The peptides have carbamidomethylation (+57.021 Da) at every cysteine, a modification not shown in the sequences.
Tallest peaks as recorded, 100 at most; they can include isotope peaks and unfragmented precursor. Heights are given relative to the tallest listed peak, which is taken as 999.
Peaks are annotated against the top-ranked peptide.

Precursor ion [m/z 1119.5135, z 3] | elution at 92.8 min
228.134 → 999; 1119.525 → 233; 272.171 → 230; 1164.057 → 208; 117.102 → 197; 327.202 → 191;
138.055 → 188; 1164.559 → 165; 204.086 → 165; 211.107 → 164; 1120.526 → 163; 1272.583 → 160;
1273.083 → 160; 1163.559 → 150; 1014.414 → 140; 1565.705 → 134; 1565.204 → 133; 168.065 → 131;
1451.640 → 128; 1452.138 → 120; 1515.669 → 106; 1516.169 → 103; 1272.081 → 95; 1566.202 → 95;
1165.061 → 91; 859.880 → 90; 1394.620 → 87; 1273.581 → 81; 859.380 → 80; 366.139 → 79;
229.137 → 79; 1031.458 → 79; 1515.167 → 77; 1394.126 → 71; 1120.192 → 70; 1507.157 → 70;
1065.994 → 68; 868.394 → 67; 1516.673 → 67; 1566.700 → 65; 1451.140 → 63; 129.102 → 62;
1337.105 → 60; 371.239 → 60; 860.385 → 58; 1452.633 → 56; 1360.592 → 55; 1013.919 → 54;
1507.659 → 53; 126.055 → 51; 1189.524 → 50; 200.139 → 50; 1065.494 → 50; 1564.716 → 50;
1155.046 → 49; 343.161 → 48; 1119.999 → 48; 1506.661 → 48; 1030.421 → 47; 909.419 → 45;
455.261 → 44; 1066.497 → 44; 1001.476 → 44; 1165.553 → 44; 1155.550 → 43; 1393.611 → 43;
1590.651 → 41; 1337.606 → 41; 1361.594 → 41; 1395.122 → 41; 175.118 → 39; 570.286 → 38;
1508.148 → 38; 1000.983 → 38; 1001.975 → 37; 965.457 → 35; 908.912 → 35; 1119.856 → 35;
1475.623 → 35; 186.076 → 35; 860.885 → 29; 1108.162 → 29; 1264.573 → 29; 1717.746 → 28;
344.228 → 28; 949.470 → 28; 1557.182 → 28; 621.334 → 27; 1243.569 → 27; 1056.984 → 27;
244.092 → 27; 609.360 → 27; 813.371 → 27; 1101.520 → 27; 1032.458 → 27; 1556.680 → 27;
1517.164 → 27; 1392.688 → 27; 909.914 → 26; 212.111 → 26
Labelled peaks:
mz,ion
175.118,y1 +R
272.171,y2 +P
371.239,y3 +V
621.334,y5 +SY
868.394,y7 +SC
1031.458,y8 +Y
1189.524,y10 +GT
1360.592,y12 +GN
1717.746,y15 +KDN
859.380,y15²⁺
908.912,y16²⁺ +V
965.457,y17²⁺ +L
1000.983,y18²⁺ +A
1065.494,y19²⁺ +E
1163.559,y21²⁺ +PV
1243.569,y22²⁺ +C
1272.081,y23²⁺ +G
1451.140,y26²⁺ +DNE
1515.167,y27²⁺ +Q
228.134,b2 +VQ
327.202,b3 +V
455.261,b4 +Q
570.286,b5 +D
813.371,b7 +NE
1030.421,b9 +GC
1056.984,y19-NH3²⁺
1155.046,y21-NH3²⁺
1506.661,y27-NH3²⁺
211.107,b2-NH3
200.139,a2
244.092,internal QD
343.161,internal VQD
609.360,internal PVEALV
212.111,b2-NH3 M+1
229.137,b2 M+1
859.880,y15²⁺ M+1
860.385,y15²⁺ M+2
860.885,y15²⁺ M+3
909.419,y16²⁺ M+1
909.914,y16²⁺ M+2
1001.476,y18²⁺ M+1
1001.975,y18²⁺ M+2
1032.458,y8 M+1
1065.994,y19²⁺ M+1
1066.497,y19²⁺ M+2
1155.550,y21-NH3²⁺ M+1
1164.057,y21²⁺ M+1
1164.559,y21²⁺ M+2
1165.061,y21²⁺ M+3
1272.583,y23²⁺ M+1
1273.083,y23²⁺ M+2
1273.581,y23²⁺ M+3
1361.594,y12 M+1
1451.640,y26²⁺ M+1
1452.138,y26²⁺ M+2
1452.633,y26²⁺ M+3
1507.157,y27-NH3²⁺ M+1
1507.659,y27-NH3²⁺ M+2
1508.148,y27-NH3²⁺ M+3
1515.669,y27²⁺ M+1
1516.169,y27²⁺ M+2
1516.673,y27²⁺ M+3
Likeliest peptide: VQVQDNEGCPVEALVKDNGNGTYSCSYVPR via the M+1 peak
Confidence: highly likely
PTMs: only the fixed ones
Protein match: Filamin-A (FLNA, P21333)
Location: 709-738
Measured neutral mass: 3355.519 Da (M+1 peak)

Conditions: Sample organism: Homo sapiens. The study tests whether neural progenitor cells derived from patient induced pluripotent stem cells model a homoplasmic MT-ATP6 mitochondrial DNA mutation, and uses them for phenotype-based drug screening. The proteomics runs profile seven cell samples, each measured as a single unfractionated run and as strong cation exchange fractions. Recorded for this sample: method: strong cation exchange fractionation; extract: strong cation exchange peptide fraction; fraction: SCX fraction 4. The protein sample was treated with trypsin for digestion. These are HCD spectra.